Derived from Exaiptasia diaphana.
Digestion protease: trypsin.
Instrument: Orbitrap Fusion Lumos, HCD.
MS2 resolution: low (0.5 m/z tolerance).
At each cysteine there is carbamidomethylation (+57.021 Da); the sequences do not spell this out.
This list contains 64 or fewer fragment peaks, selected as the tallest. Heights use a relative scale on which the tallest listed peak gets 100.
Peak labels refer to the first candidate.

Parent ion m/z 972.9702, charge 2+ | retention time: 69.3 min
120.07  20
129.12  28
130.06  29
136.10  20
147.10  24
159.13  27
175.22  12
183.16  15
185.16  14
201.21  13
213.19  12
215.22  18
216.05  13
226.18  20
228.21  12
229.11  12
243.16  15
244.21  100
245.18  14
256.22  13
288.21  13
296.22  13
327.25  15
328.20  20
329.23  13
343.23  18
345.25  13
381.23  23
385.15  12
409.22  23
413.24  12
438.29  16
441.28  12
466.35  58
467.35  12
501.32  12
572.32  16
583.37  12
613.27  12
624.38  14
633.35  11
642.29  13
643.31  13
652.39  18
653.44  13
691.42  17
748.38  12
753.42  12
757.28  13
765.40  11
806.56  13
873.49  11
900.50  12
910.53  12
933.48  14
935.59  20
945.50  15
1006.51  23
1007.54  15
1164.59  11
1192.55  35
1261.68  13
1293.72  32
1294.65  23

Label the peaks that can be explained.
* 147.10 = y1 +K
* 244.21 = y2 +P
* 343.23 = y3 +V
* 691.42 = y6 +GQY
* 806.56 = y7 +D
* 935.59 = y8 +E
* 1006.51 = y9 +A
* 1192.55 = y11 +GE
* 1293.72 = y12 +T
* 296.22 = b3 +(-17.03)-QLA
* 409.22 = b4 +L
* 466.35 = b5 +G
* 652.39 = b6 +W
* 753.42 = b7 +T
* 129.12 = y1-H2O
* 226.18 = y2-H2O
* 381.23 = a4
* 438.29 = a5
* 624.38 = a6
* 136.10 = Y immonium
* 159.13 = W immonium
* 467.35 = b5 isotope
* 1007.54 = y9 isotope
* 1294.65 = y12 isotope

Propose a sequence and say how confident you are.
#1 (-17.03)-QLALGWTGEAEDGQYVPK | 99%

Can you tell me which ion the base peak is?
The ion y2 accounts for m/z 244.21: the last 2 residues (PK), charge 1+.

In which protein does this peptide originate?
Uncharacterized protein (A0A913XC92), residues 42 to 59.

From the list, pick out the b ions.
b3, b4, b5, b6 and b7.